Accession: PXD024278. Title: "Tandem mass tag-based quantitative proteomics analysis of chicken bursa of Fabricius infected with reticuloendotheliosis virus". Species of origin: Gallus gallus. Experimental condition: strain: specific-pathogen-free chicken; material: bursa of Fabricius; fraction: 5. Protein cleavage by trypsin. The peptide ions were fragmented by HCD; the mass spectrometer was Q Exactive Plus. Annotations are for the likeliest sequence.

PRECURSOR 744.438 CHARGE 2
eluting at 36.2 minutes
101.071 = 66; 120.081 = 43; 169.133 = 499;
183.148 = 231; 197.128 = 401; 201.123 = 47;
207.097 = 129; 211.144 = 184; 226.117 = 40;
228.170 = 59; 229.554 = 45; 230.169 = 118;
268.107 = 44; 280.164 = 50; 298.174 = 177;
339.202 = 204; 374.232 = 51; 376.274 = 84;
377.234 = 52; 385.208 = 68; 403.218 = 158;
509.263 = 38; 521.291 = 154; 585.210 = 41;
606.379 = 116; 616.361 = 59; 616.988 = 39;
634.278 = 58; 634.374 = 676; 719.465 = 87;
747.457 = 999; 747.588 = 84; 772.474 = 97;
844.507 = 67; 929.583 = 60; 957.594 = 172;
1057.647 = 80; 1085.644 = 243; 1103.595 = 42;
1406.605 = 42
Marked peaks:
m/z 207.097: y2 +TS
m/z 403.218: y4 +PV
m/z 377.234: b1 +[TMT6plex]-F
m/z 521.291: b3 +GS
m/z 634.374: b4 +L
m/z 747.457: b5 +L
m/z 844.507: b6 +P
m/z 957.594: b7 +I
m/z 1085.644: b8 +Q
m/z 385.208: y4-H2O
m/z 616.361: b4-H2O
m/z 606.379: a4
m/z 719.465: a5
m/z 169.133: internal-PV-CO
m/z 183.148: internal-LP-CO
m/z 197.128: internal-PV
m/z 201.123: internal-SL
m/z 211.144: internal-LP
m/z 226.117: internal-QP
m/z 280.164: internal-PVT-H2O
m/z 298.174: internal-PVT
m/z 339.202: internal-PIQ
m/z 101.071: Imm-Q
m/z 120.081: Imm-F
m/z 230.169: cleaved tag
Proposed peptide: [TMT6plex]-FGSLLPIQPVTS [secure, 99%]
Molecular formula: C67[13C]4H115N14[15N]O19
Calculated monoisotopic mass: 1486.8598 Da
Explained intensity: 85%
Backbone bonds with an ion: 8 of 11
Precursor neutral mass: 1486.861 Da
Order not shown by the fragments: G2-S3, P9-V10, T11-S12